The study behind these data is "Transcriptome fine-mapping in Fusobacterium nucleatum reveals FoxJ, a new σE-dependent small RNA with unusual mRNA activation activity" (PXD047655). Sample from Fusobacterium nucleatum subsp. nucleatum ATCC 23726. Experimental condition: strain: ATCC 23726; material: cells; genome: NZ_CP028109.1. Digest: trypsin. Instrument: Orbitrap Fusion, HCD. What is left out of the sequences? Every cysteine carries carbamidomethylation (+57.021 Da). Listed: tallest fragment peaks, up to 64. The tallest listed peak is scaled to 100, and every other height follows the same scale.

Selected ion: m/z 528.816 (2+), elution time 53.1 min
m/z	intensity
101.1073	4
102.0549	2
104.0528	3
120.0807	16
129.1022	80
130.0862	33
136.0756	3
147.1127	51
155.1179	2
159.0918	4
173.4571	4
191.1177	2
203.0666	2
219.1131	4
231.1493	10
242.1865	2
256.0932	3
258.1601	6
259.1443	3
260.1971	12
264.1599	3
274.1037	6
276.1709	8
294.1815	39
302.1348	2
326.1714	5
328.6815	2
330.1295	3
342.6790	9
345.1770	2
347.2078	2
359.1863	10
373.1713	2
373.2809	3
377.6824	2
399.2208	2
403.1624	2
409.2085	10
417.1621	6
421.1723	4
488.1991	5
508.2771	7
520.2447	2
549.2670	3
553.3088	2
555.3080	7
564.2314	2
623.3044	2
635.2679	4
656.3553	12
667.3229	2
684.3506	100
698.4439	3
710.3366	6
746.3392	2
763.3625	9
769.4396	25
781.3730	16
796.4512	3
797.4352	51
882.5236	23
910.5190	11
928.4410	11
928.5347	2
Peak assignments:
- y1+ +K, 147.1127
- y2+ +I, 260.1971
- y3+ +I, 373.2809
- y6+ +PVE, 698.4439
- b3+ +MAR, 359.1863
- b5+ +PV, 555.3080
- b6+ +E, 684.3506
- b6++, 342.6790
- b7+ +I, 797.4352
- b7++, 399.2208
- b8+ +I, 910.5190
- y1-H2O+, 129.1022
- y1-NH3+, 130.0862
- y2-H2O+, 242.1865
- b6-NH3+, 667.3229
- a6+, 656.3553
- a7+, 769.4396
- a8+, 882.5236
- int PVE, 326.1714
- Imm-K, 101.1073
- Imm-E, 102.0549
- Imm-M, 104.0528
What it could be:
1) MARPVEIIK (prob. 0.50)
2) MARPVEILK (prob. 0.50)
The I/L forms fit the peaks equally well.
Precursor neutral mass: 1055.617 Da
Probable co-eluting peptide: KFASDVDFK, charge 2, m/z 528.77; its peaks: b2+ 276.1709, y2+ 294.1815, b3+ 347.2078, y3+ 409.2085, y4+ 508.2771, b5+ 549.2670, y5+ 623.3044, y6+ 710.3366, b7+ 763.3625, y7+ 781.3730, y8+ 928.4410